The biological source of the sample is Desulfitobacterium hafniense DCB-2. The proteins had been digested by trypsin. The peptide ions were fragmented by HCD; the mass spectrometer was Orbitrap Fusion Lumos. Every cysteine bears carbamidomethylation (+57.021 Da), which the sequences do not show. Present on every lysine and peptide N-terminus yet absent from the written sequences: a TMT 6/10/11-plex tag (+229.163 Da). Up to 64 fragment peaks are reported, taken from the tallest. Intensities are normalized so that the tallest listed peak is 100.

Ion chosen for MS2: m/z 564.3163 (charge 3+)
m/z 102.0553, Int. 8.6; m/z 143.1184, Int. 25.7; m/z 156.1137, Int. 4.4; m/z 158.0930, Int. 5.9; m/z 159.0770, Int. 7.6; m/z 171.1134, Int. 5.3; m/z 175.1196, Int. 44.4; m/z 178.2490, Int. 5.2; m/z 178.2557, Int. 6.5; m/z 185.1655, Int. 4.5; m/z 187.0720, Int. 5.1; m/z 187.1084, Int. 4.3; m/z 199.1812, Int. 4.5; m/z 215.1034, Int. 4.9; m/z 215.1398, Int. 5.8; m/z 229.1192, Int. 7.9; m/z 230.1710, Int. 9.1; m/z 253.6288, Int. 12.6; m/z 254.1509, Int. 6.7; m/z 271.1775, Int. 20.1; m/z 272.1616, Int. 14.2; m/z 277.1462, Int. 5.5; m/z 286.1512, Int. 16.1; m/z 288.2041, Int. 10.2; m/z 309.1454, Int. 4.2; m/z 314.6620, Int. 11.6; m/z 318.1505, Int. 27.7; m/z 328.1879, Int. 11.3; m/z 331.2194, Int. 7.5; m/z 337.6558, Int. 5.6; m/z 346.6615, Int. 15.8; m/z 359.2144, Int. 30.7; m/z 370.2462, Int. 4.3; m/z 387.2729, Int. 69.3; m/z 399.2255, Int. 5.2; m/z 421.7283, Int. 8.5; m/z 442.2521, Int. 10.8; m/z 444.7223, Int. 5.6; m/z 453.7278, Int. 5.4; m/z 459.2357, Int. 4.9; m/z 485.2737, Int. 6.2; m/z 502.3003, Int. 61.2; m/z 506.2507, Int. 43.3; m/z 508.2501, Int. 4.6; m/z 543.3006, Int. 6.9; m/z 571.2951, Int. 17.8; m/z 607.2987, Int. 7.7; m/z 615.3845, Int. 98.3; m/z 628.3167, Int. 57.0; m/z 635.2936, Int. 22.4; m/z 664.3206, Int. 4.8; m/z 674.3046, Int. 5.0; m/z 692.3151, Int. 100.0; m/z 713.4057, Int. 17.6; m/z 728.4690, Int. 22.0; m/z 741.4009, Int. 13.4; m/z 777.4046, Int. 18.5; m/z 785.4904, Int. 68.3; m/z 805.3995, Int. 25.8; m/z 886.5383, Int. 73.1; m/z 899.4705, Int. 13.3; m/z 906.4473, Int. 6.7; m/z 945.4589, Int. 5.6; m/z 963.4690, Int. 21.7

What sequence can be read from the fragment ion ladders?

The precursor appears at m/z 564.3163 with charge 3+; its neutral mass is 1689.927 Da.

Reading from the C-terminal end, the y series starts at water plus a proton (19.018):
y1 175.1196: +156.1018 = R
y2 288.2041: +113.0845 = L/I
y3 387.2729: +99.0688 = V
y4 502.3003: +115.0274 = D
y5 615.3845: +113.0842 = L/I
y6 728.4690: +113.0845 = L/I
y7 785.4904: +57.0214 = G
y8 886.5383: +101.0479 = T
Step from the last y ion to MH+: 804.40 = a gap that this step does not resolve

b ions, from the N-terminus, starting at a proton (1.007):
b1 359.2144: +358.2071 = E with the terminal +229.16
b2 506.2507: +147.0363 = M(+15.99)
b3 635.2936: +129.0429 = E
b4 692.3151: +57.0215 = G
b5 805.3995: +113.0844 = L/I
b6 906.4473: +101.0478 = T
b7 963.4690: +57.0217 = G

The match is EM[Oxidation]EGITGILDVLR (calculated mass 1689.917 Da). The mass differences alone cannot distinguish L from I.

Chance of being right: 0.99
Fragment annotation:
  102.06 Imm-E
  143.12 internal-GI-28
  158.09 y1-17
  159.08 internal-TG
  171.11 internal-GI
  175.12 y1
  187.07 internal-EG
  187.11 internal-DV-28
  215.10 internal-DV
  215.14 internal-IT
  229.12 internal-LD
  230.17 tag ion
  254.15 internal-GIT-18
  271.18 y2-17
  272.16 internal-GIT
  288.20 y2
  328.19 internal-LDV
  331.22 a1
  359.21 b1
  370.25 y3-17
  387.27 y3
  399.23 internal-GILD
  442.25 b2-64
  485.27 y4-17
  502.30 y4
  506.25 b2
  571.30 b3-64
  607.30 a3
  615.38 y5
  628.32 b4-64
  635.29 b3
  664.32 a4
  674.30 b4-18
  692.32 b4
  728.47 y6
  741.40 b5-64
  777.40 a5
  785.49 y7
  805.40 b5
  886.54 y8
  899.47 b7-64
  906.45 b6
  945.46 b7-18
  963.47 b7